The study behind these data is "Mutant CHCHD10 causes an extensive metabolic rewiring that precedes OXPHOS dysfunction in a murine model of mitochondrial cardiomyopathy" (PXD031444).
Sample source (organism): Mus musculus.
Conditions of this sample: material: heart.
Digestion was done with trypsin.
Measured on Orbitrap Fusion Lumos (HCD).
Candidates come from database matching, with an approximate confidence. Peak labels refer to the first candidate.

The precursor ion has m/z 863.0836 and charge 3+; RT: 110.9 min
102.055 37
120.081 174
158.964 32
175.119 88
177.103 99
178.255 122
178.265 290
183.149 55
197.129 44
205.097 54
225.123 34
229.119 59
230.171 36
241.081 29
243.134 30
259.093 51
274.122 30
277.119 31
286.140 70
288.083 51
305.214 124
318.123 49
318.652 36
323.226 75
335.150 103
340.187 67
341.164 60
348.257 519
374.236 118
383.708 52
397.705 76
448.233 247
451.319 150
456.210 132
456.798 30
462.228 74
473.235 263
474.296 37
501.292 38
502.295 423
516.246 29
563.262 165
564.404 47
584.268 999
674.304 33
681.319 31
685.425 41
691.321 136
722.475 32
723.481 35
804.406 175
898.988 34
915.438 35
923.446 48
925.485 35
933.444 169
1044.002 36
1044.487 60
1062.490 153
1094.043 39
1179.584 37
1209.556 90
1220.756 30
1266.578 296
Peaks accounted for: 102.06 is imm E; 120.08 is imm F; 175.12 is y1; 177.10 is internal-GF-CO; 205.10 is internal-GF; 225.12 is internal-LE-H2O; 229.12 is internal-LD; 241.08 is internal-EE-H2O; 243.13 is internal-LE; 259.09 is internal-EE; 274.12 is internal-LC(cam); 277.12 is internal-FE; 286.14 is internal-LDG; 305.21 is cleaved tag; 318.12 is y2-NH3; 335.15 is y2; 340.19 is internal-PLE; 448.23 is y3; 456.21 is b1; 563.26 is y4; 584.27 is b2; 681.32 is b3; 691.32 is y5; 804.41 is y6; 915.44 is y7-H2O; 923.45 is b5; 933.44 is y7; 1044.49 is y8-H2O; 1062.49 is y8; 1209.56 is y9; 1266.58 is y10
Ranked matches:
* (tmtpro)-C(triox)QPLELDGLGFEELQDLC(cam)R (prob. 0.90)
Modified residues: a TMTpro tag on the N-terminus, trioxidation on C1 and carbamidomethylation on C18
Formula: C103[13C]7H176N26[15N]2O39S2
Monoisotopic mass: 2586.2266 Da
Matched intensity: 56%
Bond coverage: 14 of 18
From protein: Troponin I, cardiac muscle (Tnni3, P48787)
Species: Mus musculus
Observed mass: 2586.229 Da
Order taken from the database: L4-E5, L6-L9